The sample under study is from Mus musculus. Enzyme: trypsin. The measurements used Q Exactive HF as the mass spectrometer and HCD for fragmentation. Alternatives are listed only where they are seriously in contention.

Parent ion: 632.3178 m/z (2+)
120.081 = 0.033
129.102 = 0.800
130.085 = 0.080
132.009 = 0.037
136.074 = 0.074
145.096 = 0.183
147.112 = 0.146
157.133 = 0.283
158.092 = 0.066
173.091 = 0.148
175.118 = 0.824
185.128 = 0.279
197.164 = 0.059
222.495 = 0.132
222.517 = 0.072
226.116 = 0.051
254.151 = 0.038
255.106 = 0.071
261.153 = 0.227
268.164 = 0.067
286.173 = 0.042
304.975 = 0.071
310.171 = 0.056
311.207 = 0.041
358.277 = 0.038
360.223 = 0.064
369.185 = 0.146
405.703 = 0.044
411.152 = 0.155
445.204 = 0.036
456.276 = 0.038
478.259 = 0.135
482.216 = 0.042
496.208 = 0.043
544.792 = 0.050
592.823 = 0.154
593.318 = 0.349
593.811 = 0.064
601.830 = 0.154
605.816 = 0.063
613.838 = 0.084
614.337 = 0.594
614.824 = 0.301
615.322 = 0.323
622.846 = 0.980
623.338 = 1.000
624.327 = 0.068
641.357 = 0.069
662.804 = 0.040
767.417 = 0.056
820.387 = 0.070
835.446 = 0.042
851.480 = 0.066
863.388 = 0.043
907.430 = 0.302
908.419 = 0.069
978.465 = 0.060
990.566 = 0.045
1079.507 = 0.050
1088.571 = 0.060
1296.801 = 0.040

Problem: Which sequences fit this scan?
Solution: LATASGNASMVNK
Confidence in the match: near certain, 99%

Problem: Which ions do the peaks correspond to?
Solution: 147.112 is y1 | 261.153 is y2 | 360.223 is y3 | 820.387 is y8 | 907.430 is y9 | 978.465 is y10 | 1079.507 is y11 | 185.128 is b2 | 286.173 is b3 | 129.102 is y1-H2O | 130.085 is y1-NH3 | 445.204 is y9-H2O(2+) | 268.164 is b3-H2O | 157.133 is a2

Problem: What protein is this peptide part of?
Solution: Coatomer subunit beta' (Copb2, O55029), residues 702 to 714.

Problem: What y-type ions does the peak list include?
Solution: y1, y2, y3, y8, y9, y10 and y11.